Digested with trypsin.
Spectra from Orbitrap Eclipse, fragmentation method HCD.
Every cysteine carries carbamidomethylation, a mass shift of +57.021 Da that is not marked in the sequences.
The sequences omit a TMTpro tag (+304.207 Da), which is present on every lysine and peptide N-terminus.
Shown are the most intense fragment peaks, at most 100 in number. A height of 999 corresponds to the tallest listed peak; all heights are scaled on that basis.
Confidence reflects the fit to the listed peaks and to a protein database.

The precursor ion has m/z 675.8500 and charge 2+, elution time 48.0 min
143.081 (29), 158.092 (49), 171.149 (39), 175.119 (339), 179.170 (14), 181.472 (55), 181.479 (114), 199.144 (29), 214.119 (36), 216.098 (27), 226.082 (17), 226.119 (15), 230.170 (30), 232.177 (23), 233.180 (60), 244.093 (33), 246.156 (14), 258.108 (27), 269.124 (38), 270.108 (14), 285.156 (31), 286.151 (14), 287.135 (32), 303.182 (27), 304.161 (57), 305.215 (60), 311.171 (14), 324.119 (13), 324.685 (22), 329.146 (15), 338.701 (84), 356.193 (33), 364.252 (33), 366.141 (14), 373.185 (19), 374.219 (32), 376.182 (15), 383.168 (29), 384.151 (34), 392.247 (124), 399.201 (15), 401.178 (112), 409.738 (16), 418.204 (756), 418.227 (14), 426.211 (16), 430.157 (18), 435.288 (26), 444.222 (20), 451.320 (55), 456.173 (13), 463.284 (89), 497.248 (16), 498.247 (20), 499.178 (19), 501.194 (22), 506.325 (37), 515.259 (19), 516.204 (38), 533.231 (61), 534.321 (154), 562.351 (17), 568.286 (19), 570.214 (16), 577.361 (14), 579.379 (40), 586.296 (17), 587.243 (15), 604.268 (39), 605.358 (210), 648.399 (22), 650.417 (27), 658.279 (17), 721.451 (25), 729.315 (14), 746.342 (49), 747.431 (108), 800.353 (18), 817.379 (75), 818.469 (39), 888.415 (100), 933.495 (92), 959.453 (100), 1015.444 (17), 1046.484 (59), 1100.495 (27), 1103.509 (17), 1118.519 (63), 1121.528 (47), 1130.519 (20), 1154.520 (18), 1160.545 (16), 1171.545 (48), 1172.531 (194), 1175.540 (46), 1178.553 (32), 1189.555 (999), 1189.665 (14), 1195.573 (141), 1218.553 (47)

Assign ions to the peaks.
175.119 y1; 304.161 y2; 418.204 y3; 533.231 y4; 604.268 y5; 746.342 y7; 817.379 y8; 888.415 y9; 959.453 y10; 392.247 b1; 463.284 b2; 534.321 b3; 605.358 b4; 747.431 b6; 818.469 b7; 933.495 b8; 158.092 y1-NH3; 286.151 y2-H2O; 287.135 y2-NH3; 401.178 y3-NH3; 516.204 y4-NH3; 587.243 y5-NH3; 658.279 y6-NH3; 729.315 y7-NH3; 800.353 y8-NH3; 364.252 a1; 435.288 a2; 506.325 a3; 577.361 a4; 143.081 internal AA; 214.119 internal AAA; 216.098 internal NE-CO; 226.082 internal NE-H2O; 244.093 internal NE; 258.108 internal AAD; 285.156 internal AAAA; 329.146 internal AAAD; 430.157 internal ADNE; 305.215 intact tag

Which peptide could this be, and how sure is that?
SAAAAAADNER [high, 99%]

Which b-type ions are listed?
b1, b2, b3, b4, b6, b7 and b8.